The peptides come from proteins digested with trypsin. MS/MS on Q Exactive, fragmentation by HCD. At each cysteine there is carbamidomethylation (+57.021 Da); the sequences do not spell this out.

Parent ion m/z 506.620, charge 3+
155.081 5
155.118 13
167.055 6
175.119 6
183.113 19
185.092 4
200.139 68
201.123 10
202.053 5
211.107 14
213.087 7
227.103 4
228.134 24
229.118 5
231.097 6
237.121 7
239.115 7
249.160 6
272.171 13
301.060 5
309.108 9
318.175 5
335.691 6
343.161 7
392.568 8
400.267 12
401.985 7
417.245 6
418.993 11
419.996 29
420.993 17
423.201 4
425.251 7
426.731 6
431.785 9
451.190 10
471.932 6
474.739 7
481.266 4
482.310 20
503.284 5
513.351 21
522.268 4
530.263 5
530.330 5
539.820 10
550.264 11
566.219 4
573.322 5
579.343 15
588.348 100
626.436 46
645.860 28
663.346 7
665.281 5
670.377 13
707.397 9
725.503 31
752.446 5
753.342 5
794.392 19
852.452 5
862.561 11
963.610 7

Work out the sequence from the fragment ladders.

The precursor ion (m/z 506.620, charge 3+) has a neutral mass of 1516.838 Da.

Beginning at water plus a proton (19.018), read the y ions from the C-terminus:
y1 175.119: +156.101 = R
y2 272.171: +97.052 = P
y3 400.267: +128.096 = K
y4 513.351: +113.084 = L/I
y5 626.436: +113.085 = L/I
y6 725.503: +99.067 = V
y7 862.561: +137.058 = H
y8 963.610: +101.049 = T
From the final y ion to the whole peptide (MH+): 554.24 = residues not identified by this step

b ions, from the N-terminus, starting at a proton (1.007):
b2 228.134: +227.127 = possibly A + R, or L/I + N, or Q + V
b3 343.161: +115.027 = D

b 343.161 plus y 963.610 differs from the neutral mass plus two protons by 212.08 = possibly D + P

Combined: {227.127}D{212.08}THVLLKPR. These steps give only the mass of each gap. Leu and Ile weigh the same, so both are written L.

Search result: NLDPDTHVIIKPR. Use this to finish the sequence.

NL accounts for the 227.127 gap (calc. 227.127).
PD accounts for the 212.08 gap (calc. 212.080).
Total: 1516.836 Da calculated, 1516.838 Da from the precursor.

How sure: secure, 99%
Assignments:
175.119  y1+
185.092  int DP-CO
200.139  a2+
201.123  int LD-CO
211.107  b2-NH3+
213.087  int DP
228.134  b2+
229.118  int LD
239.115  int TH
272.171  y2+
343.161  b3+
392.568  y10+++
400.267  y3+
431.785  y7++
451.190  int PDTH
482.310  y8++
513.351  y4+
539.820  y9++
550.264  int PDTHV
579.343  y10-H2O++
588.348  y10++
626.436  y5+
645.860  y11++
663.346  int PDTHVI
725.503  y6+
862.561  y7+
963.610  y8+